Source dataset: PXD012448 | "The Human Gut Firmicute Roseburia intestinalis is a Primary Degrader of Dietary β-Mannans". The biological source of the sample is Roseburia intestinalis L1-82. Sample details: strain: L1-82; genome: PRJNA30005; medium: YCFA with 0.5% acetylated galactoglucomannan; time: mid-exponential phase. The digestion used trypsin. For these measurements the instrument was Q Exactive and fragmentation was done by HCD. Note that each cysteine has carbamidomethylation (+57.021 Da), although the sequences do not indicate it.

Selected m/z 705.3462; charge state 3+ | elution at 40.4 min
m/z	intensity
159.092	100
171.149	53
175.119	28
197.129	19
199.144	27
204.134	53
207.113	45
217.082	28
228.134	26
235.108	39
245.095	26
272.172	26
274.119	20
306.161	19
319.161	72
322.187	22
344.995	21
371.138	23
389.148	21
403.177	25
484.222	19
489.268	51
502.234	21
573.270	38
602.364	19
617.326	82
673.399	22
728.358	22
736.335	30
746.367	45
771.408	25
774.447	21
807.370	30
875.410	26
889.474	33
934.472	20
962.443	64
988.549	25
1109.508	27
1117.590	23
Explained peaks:
171.149: a2
197.129: int VP
199.144: b2
204.134: y2
207.113: int AY-CO
217.082: int SE
235.108: int AY
245.095: int PM[Oxidation]
319.161: y3
389.148: int PM[Oxidation]GS
489.268: y5
502.234: int PM[Oxidation]GSI
573.270: int PM[Oxidation]GSIA
617.326: y7
728.358: y8-H2O
746.367: y8
771.408: b8
875.410: y9
934.472: b9
962.443: y10
1109.508: y11
Proposed peptide: VVPM[Oxidation]GSIAYAFSEEGAGIDGK
Probability correct: 0.99
Alternative assignments: none
Calculated mass: 2113.0038 Da | Precursor mass error: +6.1 ppm | Intensity explained: 60% | From protein: 5'-methylthioadenosine/S-adenosylhomocysteine nucleosidase (mtnN, C7GD56) | Location: 106-126 | Species: Roseburia intestinalis | Precursor neutral mass: 2113.017 Da | Stretches of unproven order: P3-A8, G15-A16, G17-I18, G20-K21